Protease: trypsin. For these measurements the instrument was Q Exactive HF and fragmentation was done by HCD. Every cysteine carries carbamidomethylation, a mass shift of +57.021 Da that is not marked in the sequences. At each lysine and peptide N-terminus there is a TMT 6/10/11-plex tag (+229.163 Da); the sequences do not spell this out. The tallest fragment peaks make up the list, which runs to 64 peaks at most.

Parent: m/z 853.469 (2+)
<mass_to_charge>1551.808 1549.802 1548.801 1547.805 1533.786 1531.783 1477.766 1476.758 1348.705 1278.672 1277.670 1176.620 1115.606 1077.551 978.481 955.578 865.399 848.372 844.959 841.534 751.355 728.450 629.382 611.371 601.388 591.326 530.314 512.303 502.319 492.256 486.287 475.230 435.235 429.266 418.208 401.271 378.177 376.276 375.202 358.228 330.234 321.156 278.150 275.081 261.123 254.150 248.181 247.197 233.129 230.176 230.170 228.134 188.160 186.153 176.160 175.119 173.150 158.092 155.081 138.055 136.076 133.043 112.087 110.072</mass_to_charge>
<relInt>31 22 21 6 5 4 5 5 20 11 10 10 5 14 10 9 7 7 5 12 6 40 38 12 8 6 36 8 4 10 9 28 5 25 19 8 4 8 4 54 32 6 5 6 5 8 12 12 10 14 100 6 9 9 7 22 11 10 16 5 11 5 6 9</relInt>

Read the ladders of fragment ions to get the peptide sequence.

A precursor at m/z 853.469 with charge 2+ means a neutral mass of 1704.923 Da.

Start at 19.018 (water plus a proton) and follow the y series from the C-terminus:
y1 175.119: +156.101 = R
y3 435.235: +260.116 = possibly L/I + M(+15.99), or P + Y
y4 492.256: +57.021 = G
y5 591.326: +99.070 = V
y6 751.355: +160.029 = C(+57.02)
y7 865.399: +114.044 = N
y8 978.481: +113.082 = L/I
y9 1077.551: +99.070 = V
y10 1176.620: +99.069 = V
y11 1277.670: +101.050 = T
y12 1348.705: +71.035 = A
Spacing between the final y ion and MH+: 357.23 = Q with the terminal +229.16

Stepping through the b ions from the N-terminus, beginning from a proton (1.007):
b1 358.228: +357.221 = Q with the terminal +229.16
b2 429.266: +71.038 = A
b3 530.314: +101.048 = T
b4 629.382: +99.068 = V
b5 728.450: +99.068 = V
b6 841.534: +113.084 = L/I
b7 955.578: +114.044 = N
b8 1115.606: +160.028 = C(+57.02)

These steps get as far as QATVVLNCVG[gap 260.116]R, leaving the gaps open. Any L could be I.

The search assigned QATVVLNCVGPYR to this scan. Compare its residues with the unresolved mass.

- PY: calculated 260.116, observed 260.116
The peptide's calculated mass is 1704.918 Da.

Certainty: 0.99
Marked peaks:
- 230.170: intact tag
- 358.228: b1
- 728.450: b5
- 629.382: b4
- 530.314: b3
- 330.234: a1
- 475.230: y4-NH3
- 429.266: b2
- 175.119: y1
- 1348.705: y12
- 418.208: y3-NH3
- 155.081: GP internal
- 1077.551: y9
- 841.534: b6
- 611.371: b4-H2O
- 1278.672: y11 M+1
- 136.076: imm(Y)
- 492.256: y4
- 978.481: y8
- 158.092: y1-NH3
- 1277.670: y11
- 233.129: PY-CO internal
- 1176.620: y10
- 955.578: b7
- 512.303: b3-H2O
- 401.271: a2
- 601.388: a4
- 254.150: VGP internal
- 865.399: y7
- 848.372: y7-NH3
- 591.326: y5
- 321.156: y2-NH3
- 275.081: NC internal
- 751.355: y6
- 228.134: LN internal
- 112.087: imm(R-NH3)
- 133.043: imm(C(cam))
- 261.123: PY internal
- 844.959: p-NH3 2+
- 435.235: y3
- 1115.606: b8
- 502.319: a3